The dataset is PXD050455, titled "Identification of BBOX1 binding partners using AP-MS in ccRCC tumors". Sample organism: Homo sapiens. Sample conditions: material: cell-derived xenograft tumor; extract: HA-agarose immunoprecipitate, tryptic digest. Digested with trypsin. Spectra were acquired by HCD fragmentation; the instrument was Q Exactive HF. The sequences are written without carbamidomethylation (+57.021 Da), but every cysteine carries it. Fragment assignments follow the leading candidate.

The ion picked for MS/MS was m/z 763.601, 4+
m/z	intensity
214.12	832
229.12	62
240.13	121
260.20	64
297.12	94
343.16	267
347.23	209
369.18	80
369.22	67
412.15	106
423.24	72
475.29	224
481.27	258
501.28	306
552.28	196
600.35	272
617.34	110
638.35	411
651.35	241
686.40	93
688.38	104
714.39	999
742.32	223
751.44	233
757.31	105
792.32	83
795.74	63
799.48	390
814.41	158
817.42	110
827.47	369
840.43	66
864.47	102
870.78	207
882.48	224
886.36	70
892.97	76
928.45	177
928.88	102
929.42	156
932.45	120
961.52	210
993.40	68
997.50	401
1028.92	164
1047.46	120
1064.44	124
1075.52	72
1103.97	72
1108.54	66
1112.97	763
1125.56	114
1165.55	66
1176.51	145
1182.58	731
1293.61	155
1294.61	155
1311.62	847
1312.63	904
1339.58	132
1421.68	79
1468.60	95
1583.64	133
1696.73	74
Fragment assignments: internal-PAA 240.13 | internal-PAAE 369.18 | b5 501.28 | b6 600.35 | y5 617.34 | a7 686.40 | y6 688.38 | b7 714.39 | y19^3 742.32 | y13^2 792.32 | a8 799.48 | y7 817.42 | b8 827.47 | y15^2 928.88 | y8 932.45 | y16^2 993.40 | y17^2 1028.92 | y9 1047.46 | y18^2 1064.44 | y19-H2O^2 1103.97 | y19^2 1112.97 | y10 1176.51 | y11 1339.58 | y12 1468.60 | y13 1583.64 | y14 1696.73
Putative peptide: RSTGVVNIPAAECLDEYEDDEAGQKER (99%)
Chemical formula: C125H199N37O50S; Explained intensity: 39%; Protein match: PRKC apoptosis WT1 regulator protein (PAWR, Q96IZ0); Residues: 161-187; Organism: Homo sapiens; Neutral mass: 3050.375 Da; Residues the ladder does not order: R1-V5, G23-R27